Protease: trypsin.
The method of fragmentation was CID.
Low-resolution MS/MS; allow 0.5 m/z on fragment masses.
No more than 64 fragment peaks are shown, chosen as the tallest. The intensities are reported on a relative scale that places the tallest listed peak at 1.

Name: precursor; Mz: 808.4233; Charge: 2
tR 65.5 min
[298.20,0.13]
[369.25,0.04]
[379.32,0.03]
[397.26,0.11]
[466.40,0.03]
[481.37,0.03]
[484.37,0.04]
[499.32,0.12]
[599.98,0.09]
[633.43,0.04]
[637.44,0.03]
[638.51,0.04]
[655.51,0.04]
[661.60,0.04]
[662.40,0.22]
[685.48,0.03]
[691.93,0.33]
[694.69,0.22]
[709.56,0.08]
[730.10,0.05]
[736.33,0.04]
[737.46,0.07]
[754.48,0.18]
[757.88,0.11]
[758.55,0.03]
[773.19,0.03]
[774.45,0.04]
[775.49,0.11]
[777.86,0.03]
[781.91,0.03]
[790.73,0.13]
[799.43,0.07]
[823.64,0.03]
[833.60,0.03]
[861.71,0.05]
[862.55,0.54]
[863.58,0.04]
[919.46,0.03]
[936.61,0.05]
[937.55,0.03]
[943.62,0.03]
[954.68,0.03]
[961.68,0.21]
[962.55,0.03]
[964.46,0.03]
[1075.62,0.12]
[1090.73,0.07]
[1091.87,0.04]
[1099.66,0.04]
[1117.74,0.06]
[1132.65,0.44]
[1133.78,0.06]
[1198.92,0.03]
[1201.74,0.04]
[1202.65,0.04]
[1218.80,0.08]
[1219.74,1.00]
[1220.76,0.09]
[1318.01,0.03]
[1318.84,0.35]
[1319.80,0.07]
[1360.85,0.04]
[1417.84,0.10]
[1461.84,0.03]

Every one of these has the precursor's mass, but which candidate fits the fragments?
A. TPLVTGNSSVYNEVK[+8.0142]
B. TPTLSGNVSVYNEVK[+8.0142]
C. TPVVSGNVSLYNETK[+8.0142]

The answer is TPVVSGNVSLYNETK[+8.0142], option C.

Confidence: 0.99
Annotated peaks: 298.20 -> b3, 369.25 -> a4, 379.32 -> b4-H2O, 397.26 -> b4, 466.40 -> b5-H2O, 484.37 -> b5, 499.32 -> y4, 637.44 -> b7-H2O, 638.51 -> b7-NH3, 655.51 -> b7, 662.40 -> y5, 709.56 -> y13^2, 737.46 -> b8-NH3, 754.48 -> b8, 757.88 -> y14^2, 775.49 -> y6, 823.64 -> b9-H2O, 862.55 -> y7, 863.58 -> y7 13C, 936.61 -> b10-H2O, 943.62 -> y8-H2O, 954.68 -> b10, 961.68 -> y8, 962.55 -> y8 13C, 1075.62 -> y9, 1099.66 -> b11-H2O, 1117.74 -> b11, 1132.65 -> y10, 1133.78 -> y10 13C, 1201.74 -> y11-H2O, 1219.74 -> y11, 1220.76 -> y11 13C, 1318.84 -> y12, 1319.80 -> y12 13C, 1360.85 -> b13, 1417.84 -> y13, 1461.84 -> b14